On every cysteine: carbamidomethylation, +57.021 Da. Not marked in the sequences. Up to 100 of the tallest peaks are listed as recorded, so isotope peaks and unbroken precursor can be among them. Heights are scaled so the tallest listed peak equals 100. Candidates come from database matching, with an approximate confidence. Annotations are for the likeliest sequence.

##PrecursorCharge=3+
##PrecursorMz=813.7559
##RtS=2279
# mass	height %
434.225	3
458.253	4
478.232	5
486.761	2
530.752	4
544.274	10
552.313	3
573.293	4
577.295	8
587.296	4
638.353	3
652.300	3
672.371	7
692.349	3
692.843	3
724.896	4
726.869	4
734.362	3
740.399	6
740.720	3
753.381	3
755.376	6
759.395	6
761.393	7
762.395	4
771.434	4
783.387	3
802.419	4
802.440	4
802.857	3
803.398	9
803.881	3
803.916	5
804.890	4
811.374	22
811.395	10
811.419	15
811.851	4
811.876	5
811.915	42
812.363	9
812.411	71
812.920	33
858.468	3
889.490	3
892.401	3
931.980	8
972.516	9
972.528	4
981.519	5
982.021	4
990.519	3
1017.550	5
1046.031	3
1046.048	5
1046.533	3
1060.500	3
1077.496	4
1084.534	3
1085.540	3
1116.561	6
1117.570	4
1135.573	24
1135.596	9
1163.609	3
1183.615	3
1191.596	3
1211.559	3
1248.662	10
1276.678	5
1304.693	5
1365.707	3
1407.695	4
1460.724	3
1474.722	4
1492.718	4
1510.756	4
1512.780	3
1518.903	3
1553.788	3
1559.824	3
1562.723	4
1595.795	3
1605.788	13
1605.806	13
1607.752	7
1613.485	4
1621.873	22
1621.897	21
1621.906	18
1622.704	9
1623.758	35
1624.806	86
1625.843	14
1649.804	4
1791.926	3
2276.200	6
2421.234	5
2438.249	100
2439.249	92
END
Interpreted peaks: y5 (544.274), y6 +K (672.371), y7 +V (771.434), y8 +S (858.468), y9 2+ +G (458.253), y10 +G (972.516), y10 2+ (486.761), y11 +Y (1135.573), y12 +L (1248.662), y14 2+ +SI (724.896), y17 +DEV (1791.926), y18 2+ +A (931.980), y19 2+ +V (981.519), y20 2+ +E (1046.031), y22 +GK (2276.200), b4 (478.232), b5 +V (577.295), b8 +ADE (892.401), b11 +VSI (1191.596), b12 +L (1304.693), b13 2+ +Y (734.362), b10-H2O (1060.500), b10-H2O 2+ (530.752), b11-H2O 2+ (587.296), a12 (1276.678), precursor (2439.249), y19 2+ isotope (982.021), y20 2+ isotope (1046.533)
Potential peptides: {"YGKEVADEVSILYGGSVKPDNAK": "99%"}
Mods: none | Theoretical neutral mass: 2438.2329 Da | Precursor error: +5.3 ppm | Cleavages seen: 15 of 22 | Protein: Triosephosphate isomerase (tpiA, A0A3M7L7U7) | Location: 199-221 | Measured neutral mass: 2438.246 Da

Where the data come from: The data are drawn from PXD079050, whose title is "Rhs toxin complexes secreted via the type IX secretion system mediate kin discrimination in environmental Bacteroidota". Taxonomy: Chryseobacterium nematophagum. Conditions of this sample: material: culture supernatant (secreted proteins); time: overnight culture; extract: TCA precipitation. Enzyme used for proteolysis: trypsin. Spectra from timsTOF HT.